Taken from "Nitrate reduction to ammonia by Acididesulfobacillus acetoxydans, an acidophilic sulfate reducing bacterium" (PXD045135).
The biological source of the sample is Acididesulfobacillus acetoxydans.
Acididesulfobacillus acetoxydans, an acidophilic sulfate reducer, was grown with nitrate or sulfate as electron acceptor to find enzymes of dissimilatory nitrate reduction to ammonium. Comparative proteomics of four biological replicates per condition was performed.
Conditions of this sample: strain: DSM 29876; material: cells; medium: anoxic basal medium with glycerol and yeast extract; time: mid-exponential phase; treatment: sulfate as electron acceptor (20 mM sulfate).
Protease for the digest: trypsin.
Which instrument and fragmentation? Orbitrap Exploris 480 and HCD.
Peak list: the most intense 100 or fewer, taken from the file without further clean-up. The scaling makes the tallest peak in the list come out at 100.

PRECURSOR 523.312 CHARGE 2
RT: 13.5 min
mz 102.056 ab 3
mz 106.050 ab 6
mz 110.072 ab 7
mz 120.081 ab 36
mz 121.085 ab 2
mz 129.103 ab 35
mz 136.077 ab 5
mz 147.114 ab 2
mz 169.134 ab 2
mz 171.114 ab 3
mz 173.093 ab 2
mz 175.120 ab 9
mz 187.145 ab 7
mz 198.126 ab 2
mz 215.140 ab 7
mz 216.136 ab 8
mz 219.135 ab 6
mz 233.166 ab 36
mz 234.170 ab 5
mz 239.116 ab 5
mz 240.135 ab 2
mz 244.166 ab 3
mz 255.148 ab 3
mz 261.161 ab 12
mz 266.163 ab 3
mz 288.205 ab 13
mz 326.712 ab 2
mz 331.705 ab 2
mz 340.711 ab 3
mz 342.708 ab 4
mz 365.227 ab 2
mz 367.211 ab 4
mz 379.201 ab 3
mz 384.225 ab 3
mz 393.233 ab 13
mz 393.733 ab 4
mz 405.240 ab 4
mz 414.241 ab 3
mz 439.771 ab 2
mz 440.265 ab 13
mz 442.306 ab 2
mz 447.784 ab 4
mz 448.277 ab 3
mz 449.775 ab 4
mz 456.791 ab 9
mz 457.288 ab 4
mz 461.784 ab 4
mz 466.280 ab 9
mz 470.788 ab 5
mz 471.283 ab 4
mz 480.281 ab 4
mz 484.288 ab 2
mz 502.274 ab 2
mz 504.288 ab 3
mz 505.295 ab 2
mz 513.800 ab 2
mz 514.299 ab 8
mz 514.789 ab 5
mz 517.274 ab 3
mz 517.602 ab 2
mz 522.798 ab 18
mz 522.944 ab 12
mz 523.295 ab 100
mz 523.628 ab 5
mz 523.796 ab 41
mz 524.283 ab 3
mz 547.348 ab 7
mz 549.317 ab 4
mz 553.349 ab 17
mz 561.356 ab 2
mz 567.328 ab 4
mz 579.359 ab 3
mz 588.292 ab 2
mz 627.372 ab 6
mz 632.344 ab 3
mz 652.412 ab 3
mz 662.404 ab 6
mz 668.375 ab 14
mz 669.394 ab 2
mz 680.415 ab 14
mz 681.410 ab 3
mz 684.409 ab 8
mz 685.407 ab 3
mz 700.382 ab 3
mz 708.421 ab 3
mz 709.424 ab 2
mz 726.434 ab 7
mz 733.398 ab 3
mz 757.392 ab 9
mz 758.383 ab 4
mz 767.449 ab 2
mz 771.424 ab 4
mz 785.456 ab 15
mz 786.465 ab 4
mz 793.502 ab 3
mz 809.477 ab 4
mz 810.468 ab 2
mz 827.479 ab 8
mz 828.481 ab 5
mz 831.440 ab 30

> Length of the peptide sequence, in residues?
Length: 9 residues.

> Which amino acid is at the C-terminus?
Serine, S.

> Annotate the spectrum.
y1: 106.050
y2: 219.135
y5: 547.348
y6: 684.409
y6 2+: 342.708
y7: 785.456
y7 2+: 393.233
y8 2+: 449.775
b2: 261.161
b6: 726.434
b7: 827.479
b7 2+: 414.241
b8 2+: 470.788
y7-H2O: 767.449
y7-H2O 2+: 384.225
b6-H2O: 708.421
b7-H2O: 809.477
b7-H2O 2+: 405.240
b8-H2O 2+: 461.784
a2: 233.166
p-H2O 2+: 514.299
int THK: 367.211
int KVTL: 442.306
int THKV: 466.280
immonium H: 110.072
immonium F: 120.081
immonium F 13C: 121.085
a2 13C: 234.170
y7 2+ 13C: 393.733
y6 13C: 685.407
b6-H2O 13C: 709.424
y7 13C: 786.465
b7 13C: 828.481

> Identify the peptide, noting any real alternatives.
1) FLTHKVTLS [99%]

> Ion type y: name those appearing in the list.
y1, y2, y5, y6, y7 and y8.

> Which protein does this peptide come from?
G5 domain protein (DEACI_0788, A0A8S0VYA3), residues 55 to 63.

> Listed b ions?
b2, b6, b7 and b8.

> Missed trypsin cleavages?
1 altogether: after K5.